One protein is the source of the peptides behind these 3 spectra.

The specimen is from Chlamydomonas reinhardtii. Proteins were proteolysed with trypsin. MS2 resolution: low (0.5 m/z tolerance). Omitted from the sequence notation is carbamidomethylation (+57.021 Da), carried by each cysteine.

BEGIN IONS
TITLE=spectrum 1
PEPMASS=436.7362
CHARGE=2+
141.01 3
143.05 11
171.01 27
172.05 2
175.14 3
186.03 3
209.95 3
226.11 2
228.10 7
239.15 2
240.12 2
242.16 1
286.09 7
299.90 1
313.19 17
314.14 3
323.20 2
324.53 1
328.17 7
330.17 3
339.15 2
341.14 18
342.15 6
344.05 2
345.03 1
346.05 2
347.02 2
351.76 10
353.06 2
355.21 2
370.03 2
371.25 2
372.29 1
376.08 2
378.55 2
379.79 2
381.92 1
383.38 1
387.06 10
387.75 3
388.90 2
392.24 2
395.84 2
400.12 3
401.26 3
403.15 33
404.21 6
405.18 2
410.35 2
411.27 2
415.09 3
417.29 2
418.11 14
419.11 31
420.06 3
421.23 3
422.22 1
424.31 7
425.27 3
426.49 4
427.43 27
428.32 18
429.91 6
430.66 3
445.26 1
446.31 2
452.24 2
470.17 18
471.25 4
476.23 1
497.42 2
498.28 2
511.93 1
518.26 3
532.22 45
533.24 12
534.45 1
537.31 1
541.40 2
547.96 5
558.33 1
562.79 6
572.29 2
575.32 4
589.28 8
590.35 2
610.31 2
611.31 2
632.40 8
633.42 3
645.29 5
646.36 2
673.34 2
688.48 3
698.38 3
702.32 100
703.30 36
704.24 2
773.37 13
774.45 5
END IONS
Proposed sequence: VAGLEPMR
Probability: 99%
Competing matches: none
Assigned peaks: 143.05 a2 | 171.01 b2 | 175.14 y1 | 228.10 b3 | 313.19 a4 | 341.14 b4 | 351.76 y6++ | 387.06 y7++ | 403.15 y3 | 404.21 y3 isotope | 470.17 b5 | 471.25 b5 isotope | 532.22 y4 | 533.24 y4 isotope | 645.29 y5 | 646.36 y5 isotope | 698.38 b7 | 702.32 y6 | 703.30 y6 isotope | 773.37 y7 | 774.45 y7 isotope

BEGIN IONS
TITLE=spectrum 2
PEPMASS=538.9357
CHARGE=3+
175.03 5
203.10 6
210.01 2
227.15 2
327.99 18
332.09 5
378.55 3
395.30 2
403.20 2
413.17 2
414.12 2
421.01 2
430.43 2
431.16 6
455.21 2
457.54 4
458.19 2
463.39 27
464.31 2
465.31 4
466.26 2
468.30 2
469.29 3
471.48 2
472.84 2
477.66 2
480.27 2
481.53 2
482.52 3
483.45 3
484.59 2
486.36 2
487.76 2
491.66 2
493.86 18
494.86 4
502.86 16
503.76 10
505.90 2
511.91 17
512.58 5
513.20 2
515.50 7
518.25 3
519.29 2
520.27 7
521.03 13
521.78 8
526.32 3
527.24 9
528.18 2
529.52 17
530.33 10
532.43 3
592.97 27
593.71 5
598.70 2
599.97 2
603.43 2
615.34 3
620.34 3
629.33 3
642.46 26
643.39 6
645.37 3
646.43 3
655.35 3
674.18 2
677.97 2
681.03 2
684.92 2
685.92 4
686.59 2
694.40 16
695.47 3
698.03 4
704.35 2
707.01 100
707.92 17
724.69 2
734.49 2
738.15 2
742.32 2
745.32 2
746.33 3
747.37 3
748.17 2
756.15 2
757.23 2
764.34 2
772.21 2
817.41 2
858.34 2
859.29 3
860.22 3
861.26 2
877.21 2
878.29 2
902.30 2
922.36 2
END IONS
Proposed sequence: AMEVVVGALAAHCMR
Probability: 99%
Competing matches: none
Assigned peaks: 203.10 b2 | 332.09 b3 | 413.17 b4-H2O | 431.16 b4 | 465.31 y8++ | 493.86 y9++ | 592.97 y11++ | 629.33 b6 | 642.46 y12++ | 655.35 b13++ | 707.01 y13++ | 745.32 y6

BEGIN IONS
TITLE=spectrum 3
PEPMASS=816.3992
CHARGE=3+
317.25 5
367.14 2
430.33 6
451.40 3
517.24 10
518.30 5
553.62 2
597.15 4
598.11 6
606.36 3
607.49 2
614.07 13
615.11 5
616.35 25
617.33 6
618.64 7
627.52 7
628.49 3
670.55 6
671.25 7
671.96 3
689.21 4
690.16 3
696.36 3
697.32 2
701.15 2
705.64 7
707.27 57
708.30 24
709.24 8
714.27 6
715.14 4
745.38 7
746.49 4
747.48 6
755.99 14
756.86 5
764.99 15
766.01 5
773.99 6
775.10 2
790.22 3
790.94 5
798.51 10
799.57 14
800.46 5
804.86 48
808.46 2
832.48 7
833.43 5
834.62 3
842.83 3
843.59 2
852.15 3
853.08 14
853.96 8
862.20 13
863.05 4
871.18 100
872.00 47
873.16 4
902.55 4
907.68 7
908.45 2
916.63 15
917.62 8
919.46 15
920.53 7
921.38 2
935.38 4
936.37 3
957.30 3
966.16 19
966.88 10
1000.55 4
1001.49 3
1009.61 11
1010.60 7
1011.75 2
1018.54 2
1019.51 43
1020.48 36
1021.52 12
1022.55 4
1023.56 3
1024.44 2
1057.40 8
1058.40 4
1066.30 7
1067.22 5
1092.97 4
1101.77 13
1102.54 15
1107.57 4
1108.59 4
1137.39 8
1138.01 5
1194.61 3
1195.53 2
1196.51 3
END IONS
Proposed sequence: THADGPGAPPPPSASSTSSEVSLAAR
Probability: 99%
Competing matches: none
Assigned peaks: 317.25 y3 | 430.33 y4 | 517.24 y5 | 518.30 y5 isotope | 616.35 y6 | 617.33 y6 isotope | 707.27 b8 | 708.30 b8 isotope | 714.27 b16++ | 745.38 y7 | 746.49 y7 isotope | 755.99 b17-H2O++ | 764.99 b17++ or y16-H2O++ | 799.57 b18-H2O++ | 832.48 y8 | 833.43 y8 isotope | 871.18 y18++ | 916.63 b20++ | 919.46 y9 | 920.53 y9 isotope | 966.16 b21++ | 1009.61 b22++ | 1020.48 y10 | 1021.52 y10 isotope | 1101.77 b24++ | 1107.57 y11 | 1137.39 b25++ | 1194.61 y12 | 1195.53 y12 isotope

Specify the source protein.
Uncharacterized protein (CHLRE_07g324000v5, A0A2K3DJ82).